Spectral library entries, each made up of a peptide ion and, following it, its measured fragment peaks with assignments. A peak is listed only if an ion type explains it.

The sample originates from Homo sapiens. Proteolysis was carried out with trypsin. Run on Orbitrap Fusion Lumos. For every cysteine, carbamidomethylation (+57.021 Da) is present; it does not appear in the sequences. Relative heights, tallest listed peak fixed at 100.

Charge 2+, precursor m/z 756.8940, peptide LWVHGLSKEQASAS
- mz[1249.664] = 6 [b11]
- mz[1213.618] = 14 [y12]
- mz[1178.631] = 9 [b10]
- mz[1114.552] = 52 [y11]
- mz[1096.536] = 6 [y11-H2O]
- mz[1050.579] = 5 [b9]
- mz[1032.569] = 9 [b9-H2O]
- mz[977.493] = 49 [y10]
- mz[959.483] = 6 [y10-H2O]
- mz[920.468] = 12 [y9]
- mz[807.386] = 15 [y8]
- mz[793.440] = 15 [b7]
- mz[775.427] = 6 [b7-H2O]
- mz[747.890] = 11 [precursor-H2O²⁺]
- mz[720.352] = 7 [y7]
- mz[706.407] = 23 [b6]
- mz[704.375] = 13 [b13²⁺]
- mz[700.356] = 6 [y13²⁺]
- mz[695.367] = 9 [b13-H2O²⁺]
- mz[668.856] = 11 [b12²⁺]
- mz[659.850] = 8 [b12-H2O²⁺]
- mz[625.339] = 13 [b11²⁺]
- mz[607.314] = 17 [y12²⁺]
- mz[593.322] = 16 [b5]
- mz[589.817] = 9 [b10²⁺]
- mz[557.780] = 50 [y11²⁺]
- mz[548.775] = 9 [y11-H2O²⁺]
- mz[536.299] = 23 [b4]
- mz[508.305] = 12 [a4]
- mz[399.241] = 11 [b3]
- mz[308.172] = 6 [HGL internal]
- mz[300.172] = 100 [b2]
- mz[272.177] = 30 [a2]
- mz[237.135] = 16 [VH internal]
- mz[209.140] = 8 [VH-CO internal]
- mz[200.104] = 6 [QA internal]
- mz[195.088] = 6 [HG internal]
- mz[177.088] = 8 [y2]
- mz[159.077] = 14 [y2-H2O]
- mz[110.072] = 32 [imm. H]
Confidence: secure